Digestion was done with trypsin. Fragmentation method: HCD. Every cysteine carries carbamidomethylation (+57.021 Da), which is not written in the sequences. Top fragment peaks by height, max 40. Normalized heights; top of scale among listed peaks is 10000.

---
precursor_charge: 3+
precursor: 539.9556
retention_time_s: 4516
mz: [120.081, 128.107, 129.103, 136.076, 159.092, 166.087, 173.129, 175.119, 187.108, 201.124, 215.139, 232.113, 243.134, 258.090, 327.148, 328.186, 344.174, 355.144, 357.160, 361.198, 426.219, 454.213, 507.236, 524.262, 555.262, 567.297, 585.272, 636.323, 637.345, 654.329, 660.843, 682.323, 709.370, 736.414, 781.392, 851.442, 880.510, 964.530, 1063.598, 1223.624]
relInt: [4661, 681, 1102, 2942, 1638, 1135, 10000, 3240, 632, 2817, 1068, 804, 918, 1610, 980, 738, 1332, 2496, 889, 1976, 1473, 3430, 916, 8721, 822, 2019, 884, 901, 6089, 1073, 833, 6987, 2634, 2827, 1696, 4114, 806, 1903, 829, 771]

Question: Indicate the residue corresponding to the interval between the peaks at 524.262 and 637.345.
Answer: A difference of 113.083 is observed; it matches leucine or isoleucine (L/I), residue mass 113.084.

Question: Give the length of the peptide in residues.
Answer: Peptide length = 13 residues.

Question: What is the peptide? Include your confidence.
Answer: TVPPCVLDVIYWR (secure, 99%)

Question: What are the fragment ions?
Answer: 136.076 [immonium Y]; 159.092 [immonium W]; 173.129 [a2]; 175.119 [y1]; 201.124 [b2]; 258.090 [internal-PC]; 328.186 [internal-VLD]; 344.174 [y2-NH3]; 355.144 [internal-PPC]; 357.160 [internal-PCV]; 361.198 [y2]; 454.213 [internal-VPPC]; 507.236 [y3-NH3]; 524.262 [y3]; 555.262 [b5]; 567.297 [internal-PPCVL]; 585.272 [internal-PCVLD]; 636.323 [b6-H2O]; 637.345 [y4]; 654.329 [b6]; 660.843 [y10++]; 682.323 [internal-PPCVLD]; 709.370 [y11++]; 736.414 [y5]; 851.442 [y6]; 964.530 [y7]; 1063.598 [y8]; 1223.624 [y9]

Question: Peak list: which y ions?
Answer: y1, y2, y3, y4, y5, y6, y7, y8, y9, y10 and y11.

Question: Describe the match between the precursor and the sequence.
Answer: With a calculated m/z of 539.9534, the error comes to +4.0 ppm.

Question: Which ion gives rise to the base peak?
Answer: m/z 173.129 is a2: the first 2 residues (TV), charge 1+, minus CO.